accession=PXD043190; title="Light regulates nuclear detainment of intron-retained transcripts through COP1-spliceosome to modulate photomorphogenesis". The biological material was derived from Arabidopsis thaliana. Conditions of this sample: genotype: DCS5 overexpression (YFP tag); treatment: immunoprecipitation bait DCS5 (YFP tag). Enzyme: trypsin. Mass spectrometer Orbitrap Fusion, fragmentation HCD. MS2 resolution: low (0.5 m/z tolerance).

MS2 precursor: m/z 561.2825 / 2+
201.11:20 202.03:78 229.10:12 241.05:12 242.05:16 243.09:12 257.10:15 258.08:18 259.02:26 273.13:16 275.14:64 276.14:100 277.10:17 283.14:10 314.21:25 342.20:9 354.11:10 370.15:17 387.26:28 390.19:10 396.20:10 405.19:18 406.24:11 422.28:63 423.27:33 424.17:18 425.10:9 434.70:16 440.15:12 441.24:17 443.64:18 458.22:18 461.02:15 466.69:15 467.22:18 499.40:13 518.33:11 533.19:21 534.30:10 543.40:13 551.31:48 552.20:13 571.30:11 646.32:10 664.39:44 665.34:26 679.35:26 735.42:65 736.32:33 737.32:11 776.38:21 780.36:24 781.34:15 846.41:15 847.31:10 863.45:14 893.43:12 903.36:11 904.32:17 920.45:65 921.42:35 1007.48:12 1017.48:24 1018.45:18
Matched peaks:
275.14 y2
422.28 y3
551.31 y4
664.39 y5
735.42 y6
863.45 y7
920.45 y8
1007.48 y9
202.03 b2
259.02 b3
387.26 b4
458.22 b5
571.30 b6
405.19 y3-NH3
846.41 y7-NH3
241.05 b3-H2O
242.05 b3-NH3
370.15 b4-NH3
440.15 b5-H2O
441.24 b5-NH3
736.32 y6+i
921.42 y8+i
ID: NSGQALEFKQ (more likely than not) / NSGQAIEFKQ (less likely)
I/L variants: identical fragment masses.
Precursor neutral mass: 1120.550 Da